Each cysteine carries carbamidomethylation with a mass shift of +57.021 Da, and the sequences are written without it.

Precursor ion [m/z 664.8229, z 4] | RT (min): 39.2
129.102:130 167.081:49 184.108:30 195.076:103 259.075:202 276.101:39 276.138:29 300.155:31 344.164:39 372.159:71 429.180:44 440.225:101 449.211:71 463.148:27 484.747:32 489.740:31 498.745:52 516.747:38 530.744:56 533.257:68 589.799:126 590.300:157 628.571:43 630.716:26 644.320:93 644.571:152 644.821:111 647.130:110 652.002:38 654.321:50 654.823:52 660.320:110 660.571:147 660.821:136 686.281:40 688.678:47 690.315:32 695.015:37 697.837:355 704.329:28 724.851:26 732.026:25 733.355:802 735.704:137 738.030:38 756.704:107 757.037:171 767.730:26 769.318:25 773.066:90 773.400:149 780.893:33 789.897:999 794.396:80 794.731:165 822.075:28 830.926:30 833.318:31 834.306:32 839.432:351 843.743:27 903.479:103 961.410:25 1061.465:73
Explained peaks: 440.225 y7^2 | 533.257 y9^2 +GE | 589.799 y10^2 +L | 654.321 y11^2 +E | 697.837 y12^2 +S | 733.355 y13^2 +A | 789.897 y14^2 +I | 839.432 y15^2 +V | 903.479 y16^2 +K | 756.704 y20^3 | 794.396 y21^3 +L | 276.101 b2 +QM(ox) | 780.893 y14-H2O^2 | 830.926 y15-NH3^2 | 259.075 b2-NH3 | 372.159 b3-NH3 | 429.180 b4-NH3 | 686.281 b6-H2O | 833.318 b7-H2O | 834.306 b7-NH3 | 961.410 b8-H2O | 1061.465 b9-NH3 | 530.744 b9-H2O^2 | 660.320 parent-H2O^4 | 660.571 parent-NH3^4 | 276.138 int. M(ox)K | 300.155 int. LGE | 463.148 int. GEEM(ox) | 590.300 y10^2 isotope | 654.823 y11^2 isotope | 660.821 parent-NH3^4 isotope | 757.037 y20^3 isotope | 794.731 y21^3 isotope
Top candidate: QM(ox)LGEEM(ox)KVIASELGEERFSQGR
P(correct): 99%
Modifications: oxidation on M2 and oxidation on M7
Formula: C110H182N32O40S2
Monoisotopic mass: 2655.2633 Da
Mass error: -0.3 ppm
Bond coverage: 11 of 22
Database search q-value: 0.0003
Protein: Malate synthase A (aceB, P08997)
Organism: Escherichia coli

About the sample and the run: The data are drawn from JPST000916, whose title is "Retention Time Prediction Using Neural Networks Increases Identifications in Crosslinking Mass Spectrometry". Derived from Escherichia coli. The study develops a neural network (xiRT) to predict chromatographic retention times of crosslinked peptides and uses them to rescore crosslink identifications. Data come from a DSS-crosslinked E. coli lysate separated by SEC, SCX, hSAX and reversed-phase chromatography, and from a crosslinked Fanconi anaemia monoubiquitin ligase complex separated by SCX and reversed phase. E. coli K-12 lysate SEC-fractionated, crosslinked with DSS, pooled, reduced/alkylated, LysC/trypsin digested, SCX and hSAX fractionated; nano-RP C18 50 cm LC, Q Exactive HF (or Fusion Lumos), top10 stepped-HCD, precursors z=3-6. Sample conditions: material: Fanconi anaemia monoubiquitin ligase complex; extract: SCX fractionation; fraction: SCX 25 to 28. Protein cleavage by trypsin.